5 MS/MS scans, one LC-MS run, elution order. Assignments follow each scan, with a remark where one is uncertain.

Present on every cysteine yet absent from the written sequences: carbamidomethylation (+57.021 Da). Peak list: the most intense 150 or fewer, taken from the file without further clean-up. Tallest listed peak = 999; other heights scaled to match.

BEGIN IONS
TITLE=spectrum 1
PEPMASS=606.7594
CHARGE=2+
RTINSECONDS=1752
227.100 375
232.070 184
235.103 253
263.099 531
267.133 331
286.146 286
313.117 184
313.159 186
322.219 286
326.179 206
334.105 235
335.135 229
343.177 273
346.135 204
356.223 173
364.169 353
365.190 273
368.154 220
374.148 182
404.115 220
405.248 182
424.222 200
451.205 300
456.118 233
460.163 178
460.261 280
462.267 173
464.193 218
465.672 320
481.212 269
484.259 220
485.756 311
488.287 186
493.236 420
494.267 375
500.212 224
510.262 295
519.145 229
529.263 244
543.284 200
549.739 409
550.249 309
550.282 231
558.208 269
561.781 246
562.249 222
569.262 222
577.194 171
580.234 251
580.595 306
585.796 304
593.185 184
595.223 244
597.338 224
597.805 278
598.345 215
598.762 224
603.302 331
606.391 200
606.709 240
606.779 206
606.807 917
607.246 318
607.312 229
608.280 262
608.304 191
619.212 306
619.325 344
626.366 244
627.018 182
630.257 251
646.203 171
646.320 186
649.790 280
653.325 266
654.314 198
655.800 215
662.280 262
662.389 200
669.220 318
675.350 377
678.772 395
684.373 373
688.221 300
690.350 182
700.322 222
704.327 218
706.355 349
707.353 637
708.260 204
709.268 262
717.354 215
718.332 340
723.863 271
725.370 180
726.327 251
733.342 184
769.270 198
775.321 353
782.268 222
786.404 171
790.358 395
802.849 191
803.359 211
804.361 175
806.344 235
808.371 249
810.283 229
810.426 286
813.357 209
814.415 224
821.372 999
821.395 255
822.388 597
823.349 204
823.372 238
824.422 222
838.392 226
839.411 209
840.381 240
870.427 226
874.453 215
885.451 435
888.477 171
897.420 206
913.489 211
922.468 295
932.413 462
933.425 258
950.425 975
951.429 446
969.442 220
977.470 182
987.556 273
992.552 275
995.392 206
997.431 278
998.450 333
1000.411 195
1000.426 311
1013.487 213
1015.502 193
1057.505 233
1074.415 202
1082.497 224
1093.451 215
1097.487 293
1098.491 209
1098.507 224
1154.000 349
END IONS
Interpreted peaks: 235.103 is a2 | 263.099 is b2 | 488.287 is y4 | 619.325 is y5 | 706.355 is y6 | 803.359 is y7-H2O | 804.361 is y7-H2O iso1 | 821.372 is y7 | 932.413 is y8-H2O | 933.425 is y8-H2O iso1 | 950.425 is y8 | 951.429 is y8 iso1 | 1097.487 is y9 | 1098.491 is y9 iso1
Candidates: {"DFEN[+0.9840]SMNQVK": 0.75, "another sequence or form": 0.25}

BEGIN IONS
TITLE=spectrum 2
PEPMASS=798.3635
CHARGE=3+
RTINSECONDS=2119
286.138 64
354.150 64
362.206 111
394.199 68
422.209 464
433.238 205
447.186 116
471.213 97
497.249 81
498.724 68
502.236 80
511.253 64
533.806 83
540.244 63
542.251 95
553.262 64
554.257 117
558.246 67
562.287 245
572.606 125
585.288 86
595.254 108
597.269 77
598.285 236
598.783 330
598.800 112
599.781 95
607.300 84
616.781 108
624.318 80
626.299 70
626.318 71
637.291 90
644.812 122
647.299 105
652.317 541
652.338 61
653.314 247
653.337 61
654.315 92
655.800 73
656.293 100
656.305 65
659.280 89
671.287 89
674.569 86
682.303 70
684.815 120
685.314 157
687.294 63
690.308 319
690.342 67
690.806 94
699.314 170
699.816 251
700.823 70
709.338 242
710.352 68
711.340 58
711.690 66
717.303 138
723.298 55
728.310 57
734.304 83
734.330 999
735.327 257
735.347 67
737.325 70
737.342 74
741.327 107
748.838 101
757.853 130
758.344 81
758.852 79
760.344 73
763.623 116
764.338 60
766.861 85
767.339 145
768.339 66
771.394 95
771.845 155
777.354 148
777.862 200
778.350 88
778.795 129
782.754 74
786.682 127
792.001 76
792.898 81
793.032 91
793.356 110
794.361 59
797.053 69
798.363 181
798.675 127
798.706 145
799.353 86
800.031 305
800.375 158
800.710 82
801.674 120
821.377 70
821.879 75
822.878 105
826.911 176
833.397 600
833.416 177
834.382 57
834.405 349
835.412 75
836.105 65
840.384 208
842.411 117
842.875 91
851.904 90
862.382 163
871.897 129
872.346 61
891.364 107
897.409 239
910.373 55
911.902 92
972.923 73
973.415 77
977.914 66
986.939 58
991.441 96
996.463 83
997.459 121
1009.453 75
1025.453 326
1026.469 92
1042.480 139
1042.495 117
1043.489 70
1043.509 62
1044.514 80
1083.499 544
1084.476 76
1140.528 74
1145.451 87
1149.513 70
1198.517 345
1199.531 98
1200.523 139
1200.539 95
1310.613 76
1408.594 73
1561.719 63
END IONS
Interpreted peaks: 286.138 is int. K[+42.0106]D | 362.206 is y3 | 422.209 is b4 | 433.238 is y4 | 498.724 is y9²⁺ | 542.251 is y10²⁺ | 553.262 is b5 | 562.287 is y5 | 598.285 is b11²⁺ | 598.783 is b11²⁺ iso1 | 647.299 is b12-NH3²⁺ | 652.317 is b6 | 653.314 is b6 iso1 | 654.315 is b6 iso2 | 655.800 is b12²⁺ | 656.305 is b12²⁺ iso1 | 684.815 is y12²⁺ | 685.314 is y12²⁺ iso1 | 690.308 is b13-H2O²⁺ | 690.806 is b13-H2O²⁺ iso1 | 699.314 is b13²⁺ | 699.816 is b13²⁺ iso1 | 709.338 is b7 | 717.303 is y7-NH3 | 734.330 is y7 | 748.838 is y13²⁺ | 771.845 is b14-H2O²⁺ | 777.354 is y14²⁺ | 777.862 is y14²⁺ iso1 | 798.363 is p³⁺ | 821.377 is b15-H2O²⁺ | 821.879 is b15-H2O²⁺ iso1 | 833.397 is y8 | 834.405 is y8 iso1 | 835.412 is y8 iso2 | 840.384 is b8 | 842.875 is y15²⁺ | 862.382 is y16-H2O²⁺ | 897.409 is b9 | 911.902 is y17-H2O²⁺ | 977.914 is y18-NH3²⁺ | 996.463 is y9 | 1025.453 is b10 | 1083.499 is y10 | 1198.517 is y11 | 1310.613 is b12
Candidates: {"HQGVMVGMGQK[+42.0106]DSYVGDEAQSK": 0.90}
Formula: C99H157N29O36S2
Calculated mass: 2392.0787 Da
Error: -4.2 ppm
Share of listed intensity explained: 50%
Cleavages seen: 15 of 21
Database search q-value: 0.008

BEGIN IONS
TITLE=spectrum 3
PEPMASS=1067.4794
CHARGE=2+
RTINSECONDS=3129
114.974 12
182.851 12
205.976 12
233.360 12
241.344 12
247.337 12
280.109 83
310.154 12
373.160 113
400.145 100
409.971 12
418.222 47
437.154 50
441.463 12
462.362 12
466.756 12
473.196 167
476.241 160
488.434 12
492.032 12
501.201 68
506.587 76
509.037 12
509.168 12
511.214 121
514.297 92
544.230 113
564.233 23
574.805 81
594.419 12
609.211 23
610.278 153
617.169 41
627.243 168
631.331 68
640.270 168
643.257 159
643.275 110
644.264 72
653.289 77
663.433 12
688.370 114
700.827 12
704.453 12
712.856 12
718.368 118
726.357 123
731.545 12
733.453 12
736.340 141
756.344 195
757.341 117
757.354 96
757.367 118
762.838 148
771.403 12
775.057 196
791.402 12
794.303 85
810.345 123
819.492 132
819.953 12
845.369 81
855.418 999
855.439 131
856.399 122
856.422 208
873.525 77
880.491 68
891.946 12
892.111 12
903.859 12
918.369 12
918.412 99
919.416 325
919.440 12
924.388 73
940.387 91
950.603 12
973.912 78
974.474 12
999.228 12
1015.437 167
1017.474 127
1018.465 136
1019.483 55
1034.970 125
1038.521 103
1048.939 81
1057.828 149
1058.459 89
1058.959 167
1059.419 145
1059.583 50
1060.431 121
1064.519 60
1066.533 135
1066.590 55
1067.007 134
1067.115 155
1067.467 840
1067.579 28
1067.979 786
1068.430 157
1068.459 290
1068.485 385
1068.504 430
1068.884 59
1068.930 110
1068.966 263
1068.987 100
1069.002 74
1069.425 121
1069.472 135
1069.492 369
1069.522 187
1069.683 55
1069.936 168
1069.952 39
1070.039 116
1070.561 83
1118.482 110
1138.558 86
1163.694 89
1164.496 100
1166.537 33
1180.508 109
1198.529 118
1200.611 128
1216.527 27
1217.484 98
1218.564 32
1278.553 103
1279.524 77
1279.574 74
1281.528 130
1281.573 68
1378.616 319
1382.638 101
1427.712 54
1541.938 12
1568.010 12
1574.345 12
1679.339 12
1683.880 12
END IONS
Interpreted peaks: -
Candidates: unassigned

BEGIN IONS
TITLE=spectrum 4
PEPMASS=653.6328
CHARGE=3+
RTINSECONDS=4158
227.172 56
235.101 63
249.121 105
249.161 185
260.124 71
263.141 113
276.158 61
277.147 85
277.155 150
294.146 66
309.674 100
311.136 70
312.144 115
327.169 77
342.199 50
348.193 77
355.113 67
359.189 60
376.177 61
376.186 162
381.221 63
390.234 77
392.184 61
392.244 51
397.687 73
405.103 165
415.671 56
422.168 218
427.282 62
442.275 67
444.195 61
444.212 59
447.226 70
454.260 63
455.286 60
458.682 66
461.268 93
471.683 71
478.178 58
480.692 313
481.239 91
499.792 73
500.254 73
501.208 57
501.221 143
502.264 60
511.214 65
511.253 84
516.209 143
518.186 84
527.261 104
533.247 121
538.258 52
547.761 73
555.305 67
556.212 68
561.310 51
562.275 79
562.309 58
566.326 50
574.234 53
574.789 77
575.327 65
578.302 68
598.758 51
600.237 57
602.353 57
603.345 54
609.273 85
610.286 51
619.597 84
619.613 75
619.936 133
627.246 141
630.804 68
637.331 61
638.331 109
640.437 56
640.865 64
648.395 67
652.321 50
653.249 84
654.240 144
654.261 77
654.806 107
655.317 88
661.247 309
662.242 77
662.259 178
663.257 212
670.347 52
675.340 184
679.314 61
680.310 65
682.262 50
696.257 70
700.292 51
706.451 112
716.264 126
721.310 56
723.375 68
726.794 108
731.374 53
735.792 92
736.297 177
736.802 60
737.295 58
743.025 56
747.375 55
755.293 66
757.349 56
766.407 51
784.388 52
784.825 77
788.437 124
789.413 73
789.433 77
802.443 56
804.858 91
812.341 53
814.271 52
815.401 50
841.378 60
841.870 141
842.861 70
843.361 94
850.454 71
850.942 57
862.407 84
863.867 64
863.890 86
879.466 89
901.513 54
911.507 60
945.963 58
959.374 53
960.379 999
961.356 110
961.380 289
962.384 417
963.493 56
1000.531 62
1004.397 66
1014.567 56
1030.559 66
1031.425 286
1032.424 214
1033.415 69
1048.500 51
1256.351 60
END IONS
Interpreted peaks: 249.161 is a2 | 277.155 is b2 | 342.199 is int. LVE | 355.113 is int. CGH | 376.186 is int. VEF | 390.234 is b3 | 444.195 is y3 | 455.286 is int. LLVE | 480.692 is y7²⁺ | 501.221 is y4 | 511.214 is int. EFYA | 516.209 is y8²⁺ | 654.240 is int. PW[+15.9949]CGH | 661.247 is y5 | 726.794 is y11-H2O²⁺ | 735.792 is y11²⁺ | 814.271 is int. PW[+15.9949]CGHC | 841.870 is y13²⁺ | 960.379 is y7 | 961.380 is y7 iso1 | 1031.425 is y8 | 1032.424 is y8 iso1
Candidates: {"YLLVEFYAPW[+15.9949]CGHCK": 0.55, "YLLVEFYAP[+15.9949]WCGHCK": 0.20, "another sequence or form": 0.25}

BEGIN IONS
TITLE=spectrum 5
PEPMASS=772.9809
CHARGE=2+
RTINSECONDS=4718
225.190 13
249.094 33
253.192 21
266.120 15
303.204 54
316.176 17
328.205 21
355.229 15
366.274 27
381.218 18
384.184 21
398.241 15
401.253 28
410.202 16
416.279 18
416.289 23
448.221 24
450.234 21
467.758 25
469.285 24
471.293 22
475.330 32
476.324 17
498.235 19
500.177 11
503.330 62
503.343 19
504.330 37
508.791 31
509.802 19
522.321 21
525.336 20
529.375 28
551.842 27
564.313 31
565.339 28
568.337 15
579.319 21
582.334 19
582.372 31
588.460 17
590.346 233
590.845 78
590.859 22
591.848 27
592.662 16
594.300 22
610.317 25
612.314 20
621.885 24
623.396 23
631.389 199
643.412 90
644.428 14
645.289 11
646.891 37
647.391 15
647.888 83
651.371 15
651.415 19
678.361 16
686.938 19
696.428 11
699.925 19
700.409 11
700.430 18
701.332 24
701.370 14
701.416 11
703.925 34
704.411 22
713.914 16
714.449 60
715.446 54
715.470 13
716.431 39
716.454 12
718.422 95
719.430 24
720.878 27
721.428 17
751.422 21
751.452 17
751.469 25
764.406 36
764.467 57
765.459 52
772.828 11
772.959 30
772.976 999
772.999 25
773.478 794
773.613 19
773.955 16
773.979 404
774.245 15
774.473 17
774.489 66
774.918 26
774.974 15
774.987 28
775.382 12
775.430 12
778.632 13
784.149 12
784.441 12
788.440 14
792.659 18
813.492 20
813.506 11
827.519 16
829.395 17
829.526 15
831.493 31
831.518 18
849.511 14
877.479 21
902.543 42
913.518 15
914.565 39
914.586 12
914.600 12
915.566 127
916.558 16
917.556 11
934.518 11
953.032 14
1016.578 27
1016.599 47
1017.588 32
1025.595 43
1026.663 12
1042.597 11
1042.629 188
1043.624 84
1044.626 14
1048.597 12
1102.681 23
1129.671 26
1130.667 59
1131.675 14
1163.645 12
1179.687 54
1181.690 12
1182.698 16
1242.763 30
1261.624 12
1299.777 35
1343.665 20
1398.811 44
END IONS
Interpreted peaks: 253.192 is b2 | 303.204 is y3 | 366.274 is b3 | 416.289 is y4 | 503.330 is b4 | 504.330 is b4 iso1 | 508.791 is b10²⁺ | 529.375 is y5 | 565.339 is b11²⁺ | 590.346 is y12²⁺ | 590.845 is y12²⁺ iso1 | 621.885 is b12²⁺ | 631.389 is b5 | 643.412 is y7 | 646.891 is y13²⁺ | 647.391 is y13²⁺ iso1 | 699.925 is b14²⁺ | 700.409 is b6-H2O | 700.430 is b14²⁺ iso1 | 714.449 is y8 | 718.422 is b6 | 719.430 is b6 iso1 | 764.467 is p-NH3²⁺ | 772.976 is p²⁺ | 773.478 is p²⁺ iso1 | 773.979 is p²⁺ iso2 | 813.492 is b7-H2O | 827.519 is y9 | 831.518 is b7 | 902.543 is b8 | 914.565 is y10 | 1016.599 is b10 | 1025.595 is y11-NH3 | 1042.629 is y11 | 1043.624 is y11 iso1 | 1044.626 is y11 iso2 | 1129.671 is b11 | 1179.687 is y12 | 1242.763 is b12 | 1299.777 is b13
Candidates: {"[+26.0157]-LLIHQSLAGGIIGVK": 0.30, "another sequence or form": 0.70}

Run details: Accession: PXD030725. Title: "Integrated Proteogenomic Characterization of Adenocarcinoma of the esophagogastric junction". This sample is of Homo sapiens origin. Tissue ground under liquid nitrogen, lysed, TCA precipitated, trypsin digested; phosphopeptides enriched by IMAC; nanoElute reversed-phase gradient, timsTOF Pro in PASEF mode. The sample: material: esophagogastric junction tissue. Enzyme: trypsin.